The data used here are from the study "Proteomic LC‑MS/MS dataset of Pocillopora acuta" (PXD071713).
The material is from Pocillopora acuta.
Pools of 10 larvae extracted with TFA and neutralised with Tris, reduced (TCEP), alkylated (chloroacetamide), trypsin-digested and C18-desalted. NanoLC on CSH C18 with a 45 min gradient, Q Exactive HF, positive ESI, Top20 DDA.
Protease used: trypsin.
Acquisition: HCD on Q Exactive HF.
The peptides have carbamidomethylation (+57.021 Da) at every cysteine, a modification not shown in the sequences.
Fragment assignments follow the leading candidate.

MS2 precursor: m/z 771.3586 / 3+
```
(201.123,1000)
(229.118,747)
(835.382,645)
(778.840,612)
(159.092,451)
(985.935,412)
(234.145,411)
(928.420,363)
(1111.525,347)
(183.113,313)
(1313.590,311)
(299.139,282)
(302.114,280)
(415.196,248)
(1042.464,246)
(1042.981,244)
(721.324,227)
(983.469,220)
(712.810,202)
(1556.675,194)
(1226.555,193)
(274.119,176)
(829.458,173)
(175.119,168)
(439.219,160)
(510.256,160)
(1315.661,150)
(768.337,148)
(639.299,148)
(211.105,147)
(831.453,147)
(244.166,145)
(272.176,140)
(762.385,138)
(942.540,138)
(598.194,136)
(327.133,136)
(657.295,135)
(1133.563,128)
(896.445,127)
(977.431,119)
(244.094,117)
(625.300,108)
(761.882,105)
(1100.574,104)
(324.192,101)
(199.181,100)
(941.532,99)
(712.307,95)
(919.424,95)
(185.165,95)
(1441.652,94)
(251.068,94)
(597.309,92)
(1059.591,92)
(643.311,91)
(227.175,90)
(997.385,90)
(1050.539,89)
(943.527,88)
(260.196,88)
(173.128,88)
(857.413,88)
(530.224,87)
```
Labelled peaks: y2 +SK 234.145, y4 +FE 510.256, y5 +E 639.299, y6 +E 768.337, y7 +K 896.445, y8 +S 983.469, y10 +GA 1111.525, y11 +D 1226.555, y12 +S 1313.590, y12 2+ 657.295, y13 +Q 1441.652, y13 2+ 721.324, y14 +D 1556.675, y14 2+ 778.840, y15 2+ +L 835.382, y16 2+ +W 928.420, y17 2+ +D 985.935, b2 +EV 229.118, b5 +IDW 643.311, y13-NH3 2+ 712.810, y16-H2O 2+ 919.424, b2-H2O 211.105, b3-H2O 324.192, b4-H2O 439.219, b5-H2O 625.300, a2 201.123, internal-DQ 244.094, internal-DW-CO 274.119, internal-DW 302.114, internal-IDW 415.196, internal-DWLD 530.224, imm(W) 159.092
Putative IDs: {"EVIDWLDQSDGASKEEFESK": "99%"}
Modifications: none; Molecular formula: C100H150N24O39; Error: +2.1 ppm; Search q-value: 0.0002; Neutral mass: 2311.054 Da; Order not fixed by the main ion series: E1-V2, G11-A12, F17-E18, S19-K20